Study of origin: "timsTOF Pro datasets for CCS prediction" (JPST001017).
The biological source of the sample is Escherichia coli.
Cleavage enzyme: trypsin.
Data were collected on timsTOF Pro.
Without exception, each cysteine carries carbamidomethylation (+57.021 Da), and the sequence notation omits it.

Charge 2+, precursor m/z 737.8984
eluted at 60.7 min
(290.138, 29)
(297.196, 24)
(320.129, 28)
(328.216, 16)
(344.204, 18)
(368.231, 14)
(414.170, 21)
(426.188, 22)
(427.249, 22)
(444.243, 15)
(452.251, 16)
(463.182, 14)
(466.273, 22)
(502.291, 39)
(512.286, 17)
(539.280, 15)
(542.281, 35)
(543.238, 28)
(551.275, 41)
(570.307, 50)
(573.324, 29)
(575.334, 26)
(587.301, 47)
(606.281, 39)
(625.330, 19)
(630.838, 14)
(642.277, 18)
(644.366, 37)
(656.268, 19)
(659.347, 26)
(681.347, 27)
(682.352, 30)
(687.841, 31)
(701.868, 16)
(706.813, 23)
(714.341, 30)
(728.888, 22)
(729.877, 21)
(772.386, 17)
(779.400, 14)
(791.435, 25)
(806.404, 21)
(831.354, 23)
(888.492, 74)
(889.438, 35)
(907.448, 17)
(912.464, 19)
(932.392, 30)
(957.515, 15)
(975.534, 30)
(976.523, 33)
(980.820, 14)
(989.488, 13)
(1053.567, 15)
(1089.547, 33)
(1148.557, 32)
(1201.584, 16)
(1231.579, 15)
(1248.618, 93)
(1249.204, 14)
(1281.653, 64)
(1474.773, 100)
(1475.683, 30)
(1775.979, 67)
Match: LLTGDSPFAANALGK (0.99)
Elemental formula: C66H107N17O21; Calculated mass: 1473.7827 Da; Intensity explained: 31%; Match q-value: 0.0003; Source protein: Protein/nucleic acid deglycase HchA (hchA, Q8XB78); Protein positions: 257-271; Precursor neutral mass: 1473.782 Da
Peak identities: b3 at 328.216, y5 at 502.291, y6 at 573.324, b6 at 587.301, y7 at 644.366, y14²⁺ at 681.347, precursor-H2O²⁺ at 728.888, y8 at 791.435, y9 at 888.492, y10-H2O at 957.515, y10 at 975.534, y13-NH3 at 1231.579, y13 at 1248.618, precursor at 1474.773